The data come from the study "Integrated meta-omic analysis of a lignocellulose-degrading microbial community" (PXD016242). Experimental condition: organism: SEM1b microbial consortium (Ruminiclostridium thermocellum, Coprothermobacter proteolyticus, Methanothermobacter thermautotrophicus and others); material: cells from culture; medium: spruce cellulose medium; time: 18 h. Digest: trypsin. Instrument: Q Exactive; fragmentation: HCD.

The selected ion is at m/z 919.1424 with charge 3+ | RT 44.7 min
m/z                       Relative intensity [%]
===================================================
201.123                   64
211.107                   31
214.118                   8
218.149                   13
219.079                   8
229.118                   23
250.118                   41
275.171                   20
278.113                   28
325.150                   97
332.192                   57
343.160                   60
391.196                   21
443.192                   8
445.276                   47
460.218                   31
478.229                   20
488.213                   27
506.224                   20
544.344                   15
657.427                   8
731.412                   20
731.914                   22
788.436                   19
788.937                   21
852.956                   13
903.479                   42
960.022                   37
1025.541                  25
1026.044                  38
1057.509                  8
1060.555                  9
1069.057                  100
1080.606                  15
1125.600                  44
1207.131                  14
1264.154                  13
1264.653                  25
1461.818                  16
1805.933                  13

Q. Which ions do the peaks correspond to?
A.
m/z 201.123: a2
m/z 211.107: b2-H2O
m/z 214.118: internal VN
m/z 218.149: y2
m/z 219.079: internal SM
m/z 229.118: b2
m/z 250.118: internal NY-CO
m/z 275.171: y3
m/z 278.113: internal NY
m/z 325.150: b3-H2O
m/z 332.192: y4
m/z 343.160: b3
m/z 391.196: internal NYL
m/z 445.276: y5
m/z 478.229: a4
m/z 488.213: b4-H2O
m/z 506.224: b4
m/z 544.344: y6
m/z 657.427: y7
m/z 731.412: y13++
m/z 731.914: y13++ isotope
m/z 788.436: y14++
m/z 788.937: y14++ isotope
m/z 852.956: y15++
m/z 903.479: y16++
m/z 960.022: y17++
m/z 1025.541: y18++
m/z 1026.044: y18++ isotope
m/z 1069.057: y19++
m/z 1080.606: y10
m/z 1125.600: y20++
m/z 1207.131: y21++
m/z 1264.154: y22++
m/z 1264.653: y22++ isotope
m/z 1461.818: y13

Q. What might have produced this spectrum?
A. EVNYLSMLTENPQRPYYLVLGGAK (0.99)

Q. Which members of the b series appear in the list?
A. b2, b3 and b4.

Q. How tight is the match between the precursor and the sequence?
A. Using the theoretical m/z of 919.1423, one obtains an error of +0.1 ppm.

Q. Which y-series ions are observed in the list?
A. y2, y3, y4, y5, y6, y7, y10, y13, y14, y15, y16, y17, y18, y19, y20, y21 and y22.

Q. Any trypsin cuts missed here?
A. None present.